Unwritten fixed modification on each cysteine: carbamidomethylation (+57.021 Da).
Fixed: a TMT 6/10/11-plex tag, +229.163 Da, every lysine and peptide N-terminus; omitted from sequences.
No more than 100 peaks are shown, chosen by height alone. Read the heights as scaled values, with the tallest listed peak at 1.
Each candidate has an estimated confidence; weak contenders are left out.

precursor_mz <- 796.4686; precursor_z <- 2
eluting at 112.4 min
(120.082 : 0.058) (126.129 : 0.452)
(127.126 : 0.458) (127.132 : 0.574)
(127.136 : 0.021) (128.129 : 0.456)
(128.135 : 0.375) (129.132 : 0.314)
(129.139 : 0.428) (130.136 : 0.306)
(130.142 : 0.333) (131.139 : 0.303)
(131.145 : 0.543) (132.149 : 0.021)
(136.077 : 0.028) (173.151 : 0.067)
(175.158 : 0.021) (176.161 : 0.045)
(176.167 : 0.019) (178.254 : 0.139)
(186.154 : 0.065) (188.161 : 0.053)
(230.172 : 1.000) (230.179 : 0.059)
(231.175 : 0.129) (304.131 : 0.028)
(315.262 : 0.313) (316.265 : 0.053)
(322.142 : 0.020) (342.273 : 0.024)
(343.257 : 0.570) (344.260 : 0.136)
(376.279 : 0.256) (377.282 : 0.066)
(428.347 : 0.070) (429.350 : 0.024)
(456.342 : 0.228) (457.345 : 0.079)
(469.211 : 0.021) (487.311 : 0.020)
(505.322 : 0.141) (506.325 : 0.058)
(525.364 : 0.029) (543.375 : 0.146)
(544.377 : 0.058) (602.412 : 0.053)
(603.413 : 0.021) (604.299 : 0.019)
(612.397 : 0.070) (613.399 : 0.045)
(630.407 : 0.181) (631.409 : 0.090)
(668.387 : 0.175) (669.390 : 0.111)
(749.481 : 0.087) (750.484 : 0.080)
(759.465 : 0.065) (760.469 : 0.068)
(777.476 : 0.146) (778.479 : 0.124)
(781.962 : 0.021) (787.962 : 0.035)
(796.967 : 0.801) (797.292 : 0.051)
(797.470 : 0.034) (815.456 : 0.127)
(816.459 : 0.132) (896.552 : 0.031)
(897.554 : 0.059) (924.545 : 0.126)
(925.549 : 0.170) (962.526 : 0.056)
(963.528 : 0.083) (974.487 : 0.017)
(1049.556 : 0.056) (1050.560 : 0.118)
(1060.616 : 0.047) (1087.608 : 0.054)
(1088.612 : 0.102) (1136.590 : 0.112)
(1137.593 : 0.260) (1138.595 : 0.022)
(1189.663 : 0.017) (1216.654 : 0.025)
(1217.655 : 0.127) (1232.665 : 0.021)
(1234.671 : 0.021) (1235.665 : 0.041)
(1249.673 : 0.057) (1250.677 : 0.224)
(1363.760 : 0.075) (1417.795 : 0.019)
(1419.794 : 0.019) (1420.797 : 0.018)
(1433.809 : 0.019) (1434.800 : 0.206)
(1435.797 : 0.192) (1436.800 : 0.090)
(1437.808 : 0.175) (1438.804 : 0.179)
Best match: LISSFFYEK, 0.99
Formula: C72[13C]8H120N12[15N]2O19 | Intensity explained: 73% | From protein: protein-glutamate O-methyltransferase (Dhaf_4203, B8FTW8) | Protein positions: 252-260 | Organism: Desulfitobacterium hafniense | Observed mass: 1590.923 Da | Residues the ladder does not order: none
Assigned peaks: 376.279 is y1+ | 505.322 is y2+ | 668.387 is y3+ | 815.456 is y4+ | 962.526 is y5+ | 1049.556 is y6+ | 1136.590 is y7+ | 1249.673 is y8+ | 343.257 is b1+ | 456.342 is b2+ | 543.375 is b3+ | 630.407 is b4+ | 777.476 is b5+ | 924.545 is b6+ | 1087.608 is b7+ | 1216.654 is b8+ | 487.311 is y2-H2O+ | 525.364 is b3-H2O+ | 612.397 is b4-H2O+ | 759.465 is b5-H2O+ | 315.262 is a1+ | 428.347 is a2+ | 602.412 is a4+ | 749.481 is a5+ | 896.552 is a6+ | 304.131 is internal SSF-H2O | 322.142 is internal SSF | 469.211 is internal SSFF | 120.082 is imm(F) | 136.077 is imm(Y) | 230.172 is whole tag | 126.129 is tag reporter | 127.126 is tag reporter | 127.132 is tag reporter | 127.136 is tag reporter | 128.129 is tag reporter | 128.135 is tag reporter | 129.132 is tag reporter | 129.139 is tag reporter | 130.136 is tag reporter | 130.142 is tag reporter | 131.139 is tag reporter | 131.145 is tag reporter | 132.149 is tag reporter isotope | 231.175 is whole tag isotope | 316.265 is a1+ isotope | 344.260 is b1+ isotope | 377.282 is y1+ isotope | 429.350 is a2+ isotope | 457.345 is b2+ isotope | 506.325 is y2+ isotope | 544.377 is b3+ isotope | 603.413 is a4+ isotope | 613.399 is b4-H2O+ isotope | 631.409 is b4+ isotope | 669.390 is y3+ isotope | 750.484 is a5+ isotope | 778.479 is b5+ isotope | 816.459 is y4+ isotope

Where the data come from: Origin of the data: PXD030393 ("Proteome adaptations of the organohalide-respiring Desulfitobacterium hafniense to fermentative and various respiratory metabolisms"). The sample was prepared from Desulfitobacterium hafniense DCB-2. Conditions of this sample: strain: DCB-2; material: cells; extract: OFF-Gel peptide fraction; fraction: 07. Protease: trypsin. Instrument used: Orbitrap Fusion Lumos. Fragmentation used: HCD.